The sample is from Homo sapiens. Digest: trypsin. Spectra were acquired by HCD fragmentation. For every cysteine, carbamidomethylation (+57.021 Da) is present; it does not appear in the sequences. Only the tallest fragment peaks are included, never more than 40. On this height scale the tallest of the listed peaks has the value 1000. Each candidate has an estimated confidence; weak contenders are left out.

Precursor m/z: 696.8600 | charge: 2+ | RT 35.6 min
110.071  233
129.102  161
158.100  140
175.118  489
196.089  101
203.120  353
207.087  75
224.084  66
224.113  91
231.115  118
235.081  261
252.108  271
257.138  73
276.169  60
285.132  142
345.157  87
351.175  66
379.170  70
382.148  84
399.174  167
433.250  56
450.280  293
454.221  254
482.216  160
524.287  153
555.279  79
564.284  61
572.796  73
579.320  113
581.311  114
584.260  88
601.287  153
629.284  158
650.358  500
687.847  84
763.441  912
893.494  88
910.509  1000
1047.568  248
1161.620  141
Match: MVNHFIAEFKR isolated at M+1
Certainty: 0.90
Modified residues: none | Calculated mass: 1390.7180 Da | Backbone bonds with an ion: 8 of 10 | From protein: Heat shock cognate 71 kDa protein (HSPA8, P11142) | Protein positions: 237-247 | Species: Homo sapiens | Measured neutral mass: 1391.705 Da (M+1 peak)
Assignments: immonium H at 110.071, y1 at 175.118, a2 at 203.120, internal NH-CO at 224.113, b2 at 231.115, internal NH at 252.108, internal HF-CO at 257.138, internal FK at 276.169, internal HF at 285.132, b3 at 345.157, internal VNH at 351.175, internal NHF at 399.174, y3-NH3 at 433.250, y3 at 450.280, a4 at 454.221, b4 at 482.216, y8++ at 524.287, y9-NH3++ at 572.796, y4 at 579.320, y9++ at 581.311, a5 at 601.287, b5 at 629.284, y5 at 650.358, precursor-NH3++ at 687.847, y6 at 763.441, y7 at 910.509, y8 at 1047.568, y9 at 1161.620